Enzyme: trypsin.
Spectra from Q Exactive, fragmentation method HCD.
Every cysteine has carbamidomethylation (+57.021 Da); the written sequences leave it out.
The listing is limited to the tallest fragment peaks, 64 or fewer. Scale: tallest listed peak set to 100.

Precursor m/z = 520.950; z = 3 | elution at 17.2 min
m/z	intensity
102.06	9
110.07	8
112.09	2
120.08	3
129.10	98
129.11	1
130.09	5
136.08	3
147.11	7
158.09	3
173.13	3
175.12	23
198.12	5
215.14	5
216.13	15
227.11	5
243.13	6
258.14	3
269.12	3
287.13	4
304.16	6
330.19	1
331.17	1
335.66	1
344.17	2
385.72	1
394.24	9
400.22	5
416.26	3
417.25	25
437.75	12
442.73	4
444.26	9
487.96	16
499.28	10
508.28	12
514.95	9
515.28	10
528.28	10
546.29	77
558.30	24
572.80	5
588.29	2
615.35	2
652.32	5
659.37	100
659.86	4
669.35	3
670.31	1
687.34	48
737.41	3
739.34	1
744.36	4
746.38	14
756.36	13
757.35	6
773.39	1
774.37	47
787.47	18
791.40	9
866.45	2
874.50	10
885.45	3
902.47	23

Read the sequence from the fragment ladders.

Since the precursor at m/z 520.950 has charge 3+, its neutral mass is 1559.828 Da.

With water plus a proton (19.018) as the starting point, the y ladder from the C-terminus reads:
y1 175.12: +156.10 = R
y2 304.16: +129.04 = E
y3 417.25: +113.09 = L/I
y4 546.29: +129.04 = E
y5 659.37: +113.08 = L/I
y6 787.47: +128.10 = K
y7 874.50: +87.03 = S
Whole peptide (MH+) minus the last y ion: 686.34 = a gap, not read here

b ions, from the N-terminus, starting at a proton (1.007):
b ion 331.17: +330.16 = a gap, not read here
b ion 444.26: +113.09 = L/I
b ion 558.30: +114.04 = N
b ion 687.34: +129.04 = E
b ion 774.37: +87.03 = S
b ion 902.47: +128.10 = K

Reading, N- to C-terminus: [330.16]LNESKLELER (unresolved stretches are given as masses). Each L may be isoleucine.

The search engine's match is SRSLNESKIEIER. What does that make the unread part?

330.16 = SRS (calculated 330.165)
Peptide mass: 1559.827 Da (calculated).

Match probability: 99%
Ion assignments:
y(1)	175.12
y(2)	304.16
y(3)	417.25
y(4)	546.29
y(5)	659.37
y(5)(2+)	330.19
y(6)	787.47
y(6)(2+)	394.24
y(7)	874.50
y(7)(2+)	437.75
y(12)(2+)	737.41
b(3)	331.17
b(4)	444.26
b(5)	558.30
b(6)	687.34
b(6)(2+)	344.17
b(7)	774.37
b(8)	902.47
b(9)(2+)	508.28
b(10)(2+)	572.80
y(1)-NH3	158.09
y(2)-NH3	287.13
y(3)-NH3	400.22
y(4)-H2O	528.28
y(6)-NH3(2+)	385.72
b(2)-NH3	227.11
b(6)-NH3	670.31
b(6)-NH3(2+)	335.66
b(7)-H2O	756.36
b(8)-NH3	885.45
b(8)-H2O(2+)	442.73
b(9)-H2O(2+)	499.28
a(4)	416.26
a(7)	746.38
prec-H2O(3+)	514.95
prec-NH3(3+)	515.28
int SK-H2O	198.12
int IE-CO	215.14
int SK	216.13
int IE	243.13
Imm-E	102.06
Imm-R-NH3	112.09